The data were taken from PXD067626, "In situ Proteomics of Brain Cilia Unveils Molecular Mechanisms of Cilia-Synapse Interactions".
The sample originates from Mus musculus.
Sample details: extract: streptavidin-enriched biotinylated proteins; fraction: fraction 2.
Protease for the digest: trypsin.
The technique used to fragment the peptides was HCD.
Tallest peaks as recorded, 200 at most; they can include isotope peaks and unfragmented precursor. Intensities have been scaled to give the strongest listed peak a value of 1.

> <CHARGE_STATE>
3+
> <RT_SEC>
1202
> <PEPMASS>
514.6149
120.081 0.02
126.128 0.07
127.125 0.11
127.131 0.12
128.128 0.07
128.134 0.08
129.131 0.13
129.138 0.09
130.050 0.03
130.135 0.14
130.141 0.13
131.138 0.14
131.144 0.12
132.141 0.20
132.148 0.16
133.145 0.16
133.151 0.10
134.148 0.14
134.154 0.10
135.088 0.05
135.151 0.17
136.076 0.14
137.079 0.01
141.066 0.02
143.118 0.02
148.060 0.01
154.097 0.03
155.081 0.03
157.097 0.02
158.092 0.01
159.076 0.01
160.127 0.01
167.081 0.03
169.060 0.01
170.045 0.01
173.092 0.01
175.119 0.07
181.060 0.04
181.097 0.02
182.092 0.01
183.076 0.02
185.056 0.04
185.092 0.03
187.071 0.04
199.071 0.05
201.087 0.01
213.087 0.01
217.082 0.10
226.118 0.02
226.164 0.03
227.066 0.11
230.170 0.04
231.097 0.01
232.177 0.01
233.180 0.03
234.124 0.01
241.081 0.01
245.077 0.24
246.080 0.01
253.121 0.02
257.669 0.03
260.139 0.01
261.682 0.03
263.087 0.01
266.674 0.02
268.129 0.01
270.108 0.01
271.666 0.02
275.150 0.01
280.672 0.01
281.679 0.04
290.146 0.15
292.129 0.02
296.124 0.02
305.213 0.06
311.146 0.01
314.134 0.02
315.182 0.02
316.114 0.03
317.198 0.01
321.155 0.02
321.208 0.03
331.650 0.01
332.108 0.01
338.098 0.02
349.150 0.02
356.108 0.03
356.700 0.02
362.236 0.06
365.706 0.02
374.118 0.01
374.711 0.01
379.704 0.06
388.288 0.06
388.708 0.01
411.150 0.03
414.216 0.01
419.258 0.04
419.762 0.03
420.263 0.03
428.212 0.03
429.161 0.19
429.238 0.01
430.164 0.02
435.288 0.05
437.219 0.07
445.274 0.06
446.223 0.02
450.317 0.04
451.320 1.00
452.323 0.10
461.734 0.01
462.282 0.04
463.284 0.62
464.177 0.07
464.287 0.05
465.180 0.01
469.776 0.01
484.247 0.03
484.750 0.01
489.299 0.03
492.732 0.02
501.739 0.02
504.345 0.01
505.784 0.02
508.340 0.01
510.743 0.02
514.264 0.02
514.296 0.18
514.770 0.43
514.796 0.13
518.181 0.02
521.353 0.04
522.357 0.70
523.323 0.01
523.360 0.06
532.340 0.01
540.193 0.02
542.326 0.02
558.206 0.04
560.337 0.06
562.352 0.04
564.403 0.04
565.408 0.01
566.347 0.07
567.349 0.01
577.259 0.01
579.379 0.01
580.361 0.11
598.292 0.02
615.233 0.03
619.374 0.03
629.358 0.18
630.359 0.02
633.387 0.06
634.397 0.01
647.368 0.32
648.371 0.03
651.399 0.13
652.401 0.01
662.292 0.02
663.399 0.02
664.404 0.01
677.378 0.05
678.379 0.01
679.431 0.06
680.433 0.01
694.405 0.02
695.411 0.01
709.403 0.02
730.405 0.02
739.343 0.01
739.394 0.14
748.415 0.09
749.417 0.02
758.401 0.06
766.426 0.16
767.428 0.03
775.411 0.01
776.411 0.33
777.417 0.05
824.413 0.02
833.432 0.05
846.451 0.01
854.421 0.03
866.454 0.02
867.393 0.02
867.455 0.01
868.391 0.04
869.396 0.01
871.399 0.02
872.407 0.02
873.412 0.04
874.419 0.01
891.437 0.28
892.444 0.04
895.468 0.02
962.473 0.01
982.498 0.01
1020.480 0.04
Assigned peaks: 451.32 -> y1, 522.36 -> y2, 463.28 -> b2, 776.41 -> b5, 647.37 -> b4, 891.44 -> b6, 245.08 -> int(ED), 132.14 -> reporter, 429.16 -> int(PSED), 629.36 -> b4-18, 135.15 -> reporter, 766.43 -> y4, 132.15 -> reporter, 133.15 -> reporter, 134.15 -> reporter, 130.14 -> reporter, 131.14 -> reporter, 130.14 -> reporter, 651.40 -> y3, 129.13 -> reporter, 131.14 -> reporter, 127.13 -> reporter, 227.07 -> int(ED-18), 127.13 -> reporter, 133.15 -> reporter, 134.15 -> reporter, 452.32 -> y1 iso1, 217.08 -> int(SE), 748.42 -> y4-18, 129.14 -> reporter, 128.13 -> reporter, 126.13 -> reporter, 128.13 -> reporter, 633.39 -> y3-18, 362.24 -> b1, 758.40 -> b5-18, 305.21 -> tag ion, 523.36 -> y2 iso1, 445.27 -> b2-18, 560.34 -> b3, 199.07 -> int(SE-18), 435.29 -> a2, 777.42 -> b5 iso1, 464.29 -> b2 iso1, 1020.48 -> b7, 892.44 -> b6 iso1, 558.21 -> int(PSEDE), 185.09 -> int(PS), 619.37 -> a4, 648.37 -> b4 iso1, 356.11 -> int(EDE-18), 167.08 -> int(PS-18), 767.43 -> y4 iso1, 316.11 -> int(DEA), 226.16 -> y1(2+), 261.68 -> y2(2+), 895.47 -> y5, 296.12 -> int(PSE-18), 183.08 -> int(EA-18), 430.16 -> int(PSED) iso1, 630.36 -> b4-18 iso1, 749.42 -> y4-18 iso1, 542.33 -> b3-18, 157.10 -> int(PS-28), 314.13 -> int(PSE), 504.35 -> y2-18, 532.34 -> a3, 317.20 -> y3-18(2+), 173.09 -> int(EA-28), 246.08 -> int(ED) iso1, 982.50 -> y6, 374.12 -> int(EDE), 652.40 -> y3 iso1, 332.11 -> int(SED), 374.71 -> y4-18(2+), 201.09 -> int(EA)
Peptide: [TMTpro]-GTPSEDEAK[TMTpro]
Estimated confidence: 0.99
Other contenders: nothing close
Precursor mass error: -0.1 ppm | Bond coverage: 8 of 8 | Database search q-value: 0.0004 | Source protein: Synapsin-3 (Syn3, Q8JZP2) | Location: 554-562 | Taxon: Mus musculus | Stretches of unproven order: none